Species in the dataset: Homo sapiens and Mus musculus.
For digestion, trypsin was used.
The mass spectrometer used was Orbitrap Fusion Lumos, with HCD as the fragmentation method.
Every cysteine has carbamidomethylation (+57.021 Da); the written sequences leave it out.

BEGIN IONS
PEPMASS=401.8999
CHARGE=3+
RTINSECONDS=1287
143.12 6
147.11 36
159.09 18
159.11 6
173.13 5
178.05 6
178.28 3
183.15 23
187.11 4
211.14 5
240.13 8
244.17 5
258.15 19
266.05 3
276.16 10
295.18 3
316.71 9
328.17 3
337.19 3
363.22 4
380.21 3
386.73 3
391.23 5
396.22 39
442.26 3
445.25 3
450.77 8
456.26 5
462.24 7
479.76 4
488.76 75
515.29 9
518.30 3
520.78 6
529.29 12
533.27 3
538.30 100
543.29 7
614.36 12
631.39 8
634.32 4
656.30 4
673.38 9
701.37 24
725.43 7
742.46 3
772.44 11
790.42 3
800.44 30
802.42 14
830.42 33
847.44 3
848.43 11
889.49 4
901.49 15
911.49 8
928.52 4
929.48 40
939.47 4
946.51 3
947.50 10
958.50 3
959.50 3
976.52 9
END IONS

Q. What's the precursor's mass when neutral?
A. Subtract 1.00728 from the m/z and multiply the result by 3: 1202.678 Da.

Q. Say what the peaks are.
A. y1+ = 147.11, y2+ = 276.16, y3+ = 462.24, y4+ = 533.27, y5+ = 634.32, y6+ = 790.42, y7+ = 889.49, y7++ = 445.25, y8+ = 976.52, y8++ = 488.76, y9++ = 538.30, b7+ = 742.46, b9++ = 529.29, y2-H2O+ = 258.15, y8-NH3+ = 959.50, y8-H2O++ = 479.76, b2-NH3+ = 211.14, b7-NH3+ = 725.43, b7-NH3++ = 363.22, b8-NH3++ = 456.26, b9-NH3++ = 520.78, p-NH3+++ = 396.22, internal-VS-CO = 159.11, internal-VS = 187.11, imm. W = 159.09

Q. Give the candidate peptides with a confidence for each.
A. KVSVRTAWEK
Confidence in the match: 0.99

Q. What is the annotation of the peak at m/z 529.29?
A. m/z 529.29, ion b9++, the first 9 residues (KVSVRTAWE), charge 2+.

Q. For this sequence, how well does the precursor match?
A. Referenced to the computed m/z of 401.8997, the error is +0.6 ppm.